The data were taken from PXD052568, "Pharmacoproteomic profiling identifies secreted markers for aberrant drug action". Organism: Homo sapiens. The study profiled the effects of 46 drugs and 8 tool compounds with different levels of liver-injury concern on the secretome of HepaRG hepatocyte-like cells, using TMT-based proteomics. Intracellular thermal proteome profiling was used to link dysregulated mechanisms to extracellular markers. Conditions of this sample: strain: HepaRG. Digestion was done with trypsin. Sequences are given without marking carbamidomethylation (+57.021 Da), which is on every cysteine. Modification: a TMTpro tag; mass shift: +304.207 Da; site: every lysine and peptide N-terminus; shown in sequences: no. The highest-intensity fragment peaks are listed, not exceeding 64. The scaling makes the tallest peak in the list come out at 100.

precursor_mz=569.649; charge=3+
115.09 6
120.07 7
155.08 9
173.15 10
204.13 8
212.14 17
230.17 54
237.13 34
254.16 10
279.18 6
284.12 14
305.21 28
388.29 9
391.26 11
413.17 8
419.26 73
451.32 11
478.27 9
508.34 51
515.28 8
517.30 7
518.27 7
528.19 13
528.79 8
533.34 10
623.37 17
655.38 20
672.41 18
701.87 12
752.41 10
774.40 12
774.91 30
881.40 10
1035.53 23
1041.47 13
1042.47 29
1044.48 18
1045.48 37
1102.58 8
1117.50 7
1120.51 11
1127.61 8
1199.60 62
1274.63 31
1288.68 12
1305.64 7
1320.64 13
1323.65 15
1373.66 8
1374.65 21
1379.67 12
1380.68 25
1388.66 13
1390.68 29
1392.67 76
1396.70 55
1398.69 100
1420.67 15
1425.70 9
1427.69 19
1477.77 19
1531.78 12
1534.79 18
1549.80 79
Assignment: NPRPGEEN(deam)GK
Confidence in the match: confident, 99%
Theoretical neutral mass: 1705.9244 Da; Bonds covered: 6 of 9; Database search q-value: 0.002; Protein match: Guanylate kinase (GUK1, Q16774); Location: 42-51; Species: Homo sapiens; Stretches of unproven order: P2-R3, P4-E6
Peak labels: 419.26 b1, 1199.60 b8, 508.34 y2, 305.21 intact tag, 1035.53 y7, 655.38 b3-NH3, 672.41 b3, 623.37 y3, 284.12 int(PGE), 528.19 int(PGEEN(deam)), 1288.68 y9, 451.32 y1, 391.26 a1, 752.41 y4, 478.27 b6 2+, 413.17 int(PGEE), 518.27 y7 2+